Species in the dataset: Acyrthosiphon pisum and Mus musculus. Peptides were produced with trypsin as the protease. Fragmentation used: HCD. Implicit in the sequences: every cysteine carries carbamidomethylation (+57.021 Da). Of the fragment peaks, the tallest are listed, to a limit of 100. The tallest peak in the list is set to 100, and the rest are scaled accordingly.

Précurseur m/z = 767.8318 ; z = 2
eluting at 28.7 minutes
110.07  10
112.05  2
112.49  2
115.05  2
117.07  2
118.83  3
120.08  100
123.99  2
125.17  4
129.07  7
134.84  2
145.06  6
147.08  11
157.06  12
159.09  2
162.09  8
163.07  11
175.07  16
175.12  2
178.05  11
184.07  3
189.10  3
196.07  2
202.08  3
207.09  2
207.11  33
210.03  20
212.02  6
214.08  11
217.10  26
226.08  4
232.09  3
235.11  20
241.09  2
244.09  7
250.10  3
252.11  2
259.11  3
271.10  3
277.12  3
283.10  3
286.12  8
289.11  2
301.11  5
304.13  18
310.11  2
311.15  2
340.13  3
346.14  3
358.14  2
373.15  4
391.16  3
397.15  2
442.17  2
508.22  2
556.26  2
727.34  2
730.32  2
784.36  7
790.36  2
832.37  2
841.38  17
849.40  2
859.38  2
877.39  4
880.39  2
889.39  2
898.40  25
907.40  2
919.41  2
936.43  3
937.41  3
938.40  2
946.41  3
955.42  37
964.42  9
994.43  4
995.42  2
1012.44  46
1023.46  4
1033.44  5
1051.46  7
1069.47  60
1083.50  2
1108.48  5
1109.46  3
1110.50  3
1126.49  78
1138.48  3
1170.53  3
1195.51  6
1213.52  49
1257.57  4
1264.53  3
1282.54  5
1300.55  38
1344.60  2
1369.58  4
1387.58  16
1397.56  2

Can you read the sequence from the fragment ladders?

Precursor m/z = 767.8318, charge = 2+, neutral mass = 1533.649 Da.

y series (read from the C-terminus; start 19.018, water plus a proton):
y2 163.07: +144.05 = a gap that may be G + S (this step gives no order)
y3 250.10: +87.03 = S
y? 727.34: +477.24 = a stretch that the mass alone does not identify
y? 784.36: +57.02 = G
y? 841.38: +57.02 = G
y? 898.40: +57.02 = G
y? 955.42: +57.02 = G
y? 1012.44: +57.02 = G
y? 1069.47: +57.03 = G
y? 1126.49: +57.02 = G
y? 1213.52: +87.03 = S
y? 1300.55: +87.03 = S
y? 1387.58: +87.03 = S
What remains between the final y ion and the whole peptide (MH+)? 147.08 = F

From a start of one proton (1.007), the b ions read from the N-terminal end:
b2 235.11: +234.10 = a gap that may be A + Y, or F + S, or H + P (this step gives no order)
b? 964.42: +729.31 = a stretch that the mass alone does not identify

Given the precursor mass, the b ion at 964.42 and the y ion at 727.34 break bonds that are 156.10 apart: R
Given the precursor mass, the b ion at 964.42 and the y ion at 250.10 break bonds that are 321.14 apart: a stretch that the mass alone does not identify

Putting the steps together: FSSSGGGGGGGR<gap 321.14>S<gap 144.05>. This is not a full sequence.

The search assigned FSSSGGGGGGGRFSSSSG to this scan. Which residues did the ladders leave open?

The gap of 321.14 is FSS, calculated 321.132.
The gap of 144.05 is SG, calculated 144.053.
Peptide mass: 1533.644 Da (calculated).

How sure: almost certain
Explained peaks: int(GG) (115.05), Imm-F (120.08), y2-H2O (145.06), int(SS-CO) (147.08), int(SS-H2O) (157.06), y2 (163.07), int(SS) (175.07), int(SGG-H2O) (184.07), int(SGG) (202.08), a2 (207.11), b2-H2O (217.10), y3-H2O (232.09), b2 (235.11), y3 (250.10), int(SGGG) (259.11), int(SSGG) (289.11), b3-H2O (304.13), b4-H2O (391.16), y7 (727.34), y8 (784.36), y9 (841.38), y10-H2O (880.39), y10 (898.40), a12 (936.43), y11-H2O (937.41), y11-NH3 (938.40), b12-H2O (946.41), y11 (955.42), b12 (964.42), y12-H2O (994.43), y12-NH3 (995.42), y12 (1012.44), y13-H2O (1051.46), y13 (1069.47), y14-H2O (1108.48), y14-NH3 (1109.46), y14 (1126.49), y15-H2O (1195.51), y15 (1213.52), y16-H2O (1282.54), y16 (1300.55), y17-H2O (1369.58), y17 (1387.58)